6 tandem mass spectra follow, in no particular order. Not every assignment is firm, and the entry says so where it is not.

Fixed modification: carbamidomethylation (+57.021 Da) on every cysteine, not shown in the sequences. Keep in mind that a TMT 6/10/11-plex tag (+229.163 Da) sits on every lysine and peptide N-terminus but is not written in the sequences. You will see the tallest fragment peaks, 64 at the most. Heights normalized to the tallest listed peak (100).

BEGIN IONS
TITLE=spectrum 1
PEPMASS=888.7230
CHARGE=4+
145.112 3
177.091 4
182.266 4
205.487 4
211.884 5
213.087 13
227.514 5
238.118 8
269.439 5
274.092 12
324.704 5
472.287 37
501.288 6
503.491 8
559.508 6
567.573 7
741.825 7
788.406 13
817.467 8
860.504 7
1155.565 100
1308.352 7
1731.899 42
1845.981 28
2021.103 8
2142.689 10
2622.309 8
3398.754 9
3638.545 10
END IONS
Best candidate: RPLSAS(ph)LGQLNEVGLPSAAILPDEGAVDLPSR
Posterior probability: 0.30
Lower-ranked matches: RPLS(ph)ASLGQLNEVGLPSAAILPDEGAVDLPSR (confidence 0.30); other (confidence 0.40)
The site of the modification is ambiguous.
Matched peaks (top candidate):
int PD: 213.087
y4: 472.287
b12^2: 788.406
b14-H3PO4^2: 817.467
y11: 1155.565
b14: 1731.899

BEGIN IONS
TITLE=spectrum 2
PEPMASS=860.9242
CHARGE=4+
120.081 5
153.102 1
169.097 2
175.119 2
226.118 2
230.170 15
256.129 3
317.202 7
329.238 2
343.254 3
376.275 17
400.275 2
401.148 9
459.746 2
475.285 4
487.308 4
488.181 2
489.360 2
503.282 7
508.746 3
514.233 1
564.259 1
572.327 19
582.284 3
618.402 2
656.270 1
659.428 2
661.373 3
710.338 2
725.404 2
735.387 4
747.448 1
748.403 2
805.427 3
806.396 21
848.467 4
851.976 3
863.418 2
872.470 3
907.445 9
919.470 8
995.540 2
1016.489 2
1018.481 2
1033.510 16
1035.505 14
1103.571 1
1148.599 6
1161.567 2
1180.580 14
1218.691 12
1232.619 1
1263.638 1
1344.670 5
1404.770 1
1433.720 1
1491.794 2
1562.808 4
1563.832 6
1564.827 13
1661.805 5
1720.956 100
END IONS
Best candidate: VASSSSGNNFLSGSPASPMGDILQTPQFQMR
Posterior probability: 0.99
Precursor error: -0.8 ppm; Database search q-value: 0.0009; Stretches of unproven order: L11-S17, P18-M19, G20-I22, P26-M30
Matched peaks:
imm. F: 120.081
y1: 175.119
tag ion: 230.170
int SPA: 256.129
b1: 329.238
b2: 400.275
int PMGD: 401.148
b3: 487.308
int PMGDI: 514.233
y4-NH3: 564.259
b5: 661.373
b6: 748.403
b7: 805.427
y6: 806.396
y7: 907.445
b8: 919.470
b9-NH3: 1016.489
y8-NH3: 1018.481
b9: 1033.510
y8: 1035.505
y9: 1148.599
b10: 1180.580
y12: 1433.720
y14: 1661.805

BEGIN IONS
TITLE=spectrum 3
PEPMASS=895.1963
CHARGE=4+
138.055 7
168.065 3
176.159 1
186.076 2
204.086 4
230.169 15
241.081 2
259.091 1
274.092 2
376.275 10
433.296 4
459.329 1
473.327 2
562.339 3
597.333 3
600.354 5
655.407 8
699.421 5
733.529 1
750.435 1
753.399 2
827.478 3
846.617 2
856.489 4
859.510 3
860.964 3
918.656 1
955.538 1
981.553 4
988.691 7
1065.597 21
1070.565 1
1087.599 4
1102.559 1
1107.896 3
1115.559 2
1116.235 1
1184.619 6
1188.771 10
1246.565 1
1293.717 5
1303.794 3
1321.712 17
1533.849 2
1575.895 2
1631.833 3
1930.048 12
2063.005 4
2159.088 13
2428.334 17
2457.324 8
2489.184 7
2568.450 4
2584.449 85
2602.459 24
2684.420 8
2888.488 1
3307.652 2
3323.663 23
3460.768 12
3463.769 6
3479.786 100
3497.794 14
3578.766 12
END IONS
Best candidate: FTDKDQQPSGS(ph)EGEDDDAEAALKK
Posterior probability: 0.85
Lower-ranked matches: FTDKDQQPS(ph)GSEGEDDDAEAALKK (confidence 0.15)
The site of the modification is ambiguous.
Precursor error: -2.3 ppm; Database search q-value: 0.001; Stretches of unproven order: F1-D5, P8-S9, G10-E14, A18-E19
Matched peaks (top candidate):
tag ion: 230.169
y1: 376.275
y4^2: 459.329
b6^2: 597.333
y2: 733.529
b9^2: 753.399
y3: 846.617
y5: 988.691
b5: 1065.597
y7: 1188.771
b19-H3PO4^2: 1246.565
a7: 1293.717
y8: 1303.794
b7: 1321.712
y10: 1533.849
b11-H3PO4: 1631.833
y17-H3PO4: 2159.088

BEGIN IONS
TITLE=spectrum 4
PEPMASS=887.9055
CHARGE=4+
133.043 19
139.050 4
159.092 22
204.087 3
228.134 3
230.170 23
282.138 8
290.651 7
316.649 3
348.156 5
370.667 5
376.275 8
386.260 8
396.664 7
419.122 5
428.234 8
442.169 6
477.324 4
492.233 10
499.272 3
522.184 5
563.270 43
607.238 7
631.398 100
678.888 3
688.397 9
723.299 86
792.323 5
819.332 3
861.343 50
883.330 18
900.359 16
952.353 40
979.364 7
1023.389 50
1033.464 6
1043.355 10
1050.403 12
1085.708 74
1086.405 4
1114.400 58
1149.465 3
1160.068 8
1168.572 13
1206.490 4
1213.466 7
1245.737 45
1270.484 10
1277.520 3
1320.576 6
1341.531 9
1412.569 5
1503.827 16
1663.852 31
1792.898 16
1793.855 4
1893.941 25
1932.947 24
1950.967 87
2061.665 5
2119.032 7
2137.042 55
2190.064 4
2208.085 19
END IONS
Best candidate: M(ox)DACCCAVGAAWGTECEECPKPGTK
Posterior probability: 0.99
Precursor error: -0.3 ppm; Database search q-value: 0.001; Stretches of unproven order: M1-D2, P20-K21, P22-G23
Matched peaks:
imm. C(cam): 133.043
imm. W: 159.092
int AVG: 228.134
tag ion: 230.170
y1: 376.275
int ECE: 419.122
b2-CH4SO: 428.234
y2: 477.324
b2: 492.233
b3-CH4SO: 499.272
b3: 563.270
y4: 631.398
y8-H2O^2: 678.888
b4: 723.299
b5-CH4SO: 819.332
b5: 883.330
b6-CH4SO: 979.364
b6: 1043.355
b7-CH4SO: 1050.403
y6: 1085.708
a7: 1086.405
b7: 1114.400
b8-CH4SO: 1149.465
y17-NH3^2: 1160.068
y17^2: 1168.572
b9-CH4SO: 1206.490
b8: 1213.466
y7: 1245.737
b9: 1270.484
b10-CH4SO: 1277.520
b10: 1341.531
b11: 1412.569
y9: 1503.827
y10: 1663.852
y11: 1792.898
y12: 1893.941
y13-H2O: 1932.947
y13: 1950.967
y14-H2O: 2119.032
y14: 2137.042
y15-H2O: 2190.064
y15: 2208.085

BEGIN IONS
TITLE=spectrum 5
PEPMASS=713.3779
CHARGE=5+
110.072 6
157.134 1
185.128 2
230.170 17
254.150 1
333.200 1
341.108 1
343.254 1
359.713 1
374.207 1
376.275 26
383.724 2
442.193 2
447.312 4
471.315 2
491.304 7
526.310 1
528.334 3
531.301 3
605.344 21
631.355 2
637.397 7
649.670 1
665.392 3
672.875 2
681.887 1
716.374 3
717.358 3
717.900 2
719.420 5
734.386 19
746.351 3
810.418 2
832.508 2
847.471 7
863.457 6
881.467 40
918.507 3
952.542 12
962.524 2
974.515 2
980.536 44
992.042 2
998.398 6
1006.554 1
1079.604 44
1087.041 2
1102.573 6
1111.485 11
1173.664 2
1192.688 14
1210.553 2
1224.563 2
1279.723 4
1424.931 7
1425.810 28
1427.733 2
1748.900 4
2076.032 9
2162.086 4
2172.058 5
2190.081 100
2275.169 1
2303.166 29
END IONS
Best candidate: LQGHTDVVISTACHPTENIIASAALENDK
Posterior probability: 0.99
Precursor error: +0.8 ppm; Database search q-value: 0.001; Stretches of unproven order: T11-H14, P15-T16, I20-A23
Matched peaks:
imm. H: 110.072
int IA-CO: 157.134
int IA: 185.128
tag ion: 230.170
b4^2: 333.200
b1: 343.254
y1: 376.275
b5^2: 383.724
int PTEN: 442.193
b2: 471.315
y2: 491.304
b3: 528.334
b8-H2O^2: 531.301
y3: 605.344
b10-H2O^2: 631.355
a4: 637.397
b16^3: 649.670
b4: 665.392
b11-H2O^2: 681.887
y4-H2O: 716.374
y4-NH3: 717.358
y4: 734.386
y5: 847.471
b6-H2O: 863.457
b6: 881.467
y6: 918.507
a7: 952.542
b7-H2O: 962.524
b7: 980.536
b8: 1079.604
b9: 1192.688
b10: 1279.723
b14: 1748.900
b17: 2076.032
a18: 2162.086
b18-H2O: 2172.058
b18: 2190.081
a19: 2275.169
b19: 2303.166

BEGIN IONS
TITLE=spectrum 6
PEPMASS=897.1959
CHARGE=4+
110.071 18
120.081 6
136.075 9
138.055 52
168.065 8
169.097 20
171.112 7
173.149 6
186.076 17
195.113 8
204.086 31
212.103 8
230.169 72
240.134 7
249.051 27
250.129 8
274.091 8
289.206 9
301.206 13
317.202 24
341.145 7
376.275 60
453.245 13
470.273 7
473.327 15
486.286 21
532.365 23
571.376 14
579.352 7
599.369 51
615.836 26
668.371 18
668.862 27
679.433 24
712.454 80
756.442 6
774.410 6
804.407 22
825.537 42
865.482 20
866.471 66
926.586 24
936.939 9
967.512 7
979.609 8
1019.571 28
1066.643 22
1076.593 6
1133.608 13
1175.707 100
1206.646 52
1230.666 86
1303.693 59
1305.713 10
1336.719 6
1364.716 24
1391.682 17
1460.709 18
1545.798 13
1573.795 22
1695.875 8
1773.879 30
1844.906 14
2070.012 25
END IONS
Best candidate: SPGAFDMS(ph)GVRGSLAEAVGSPPPAATPTPTPPTR
Posterior probability: 0.60
Lower-ranked matches: SPGAFDMSGVRGS(ph)LAEAVGSPPPAATPTPTPPTR (confidence 0.20); SPGAFDMSGVRGSLAEAVGS(ph)PPPAATPTPTPPTR (confidence 0.10)
The site of the modification is ambiguous.
Matched peaks (top candidate):
imm. F: 120.081
tag ion: 230.169
int PAA: 240.134
a1: 289.206
b1: 317.202
y4-NH3: 453.245
y4: 470.273
y6: 668.371
b6: 804.407
y8: 866.471
y9: 967.512
y12: 1206.646
y13: 1303.693
y28^2: 1391.682
b13-H3PO4: 1460.709
b14-H3PO4: 1573.795
b16-H3PO4: 1773.879
b17-H3PO4: 1844.906

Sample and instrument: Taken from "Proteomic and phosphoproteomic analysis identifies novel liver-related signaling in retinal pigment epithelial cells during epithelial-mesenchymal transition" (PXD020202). Species sampled: Homo sapiens. Enzyme used for proteolysis: trypsin. Data were collected on Q Exactive. The peak lists were processed by MaxQuant, which moves fragments of known charge to their 1+ m/z.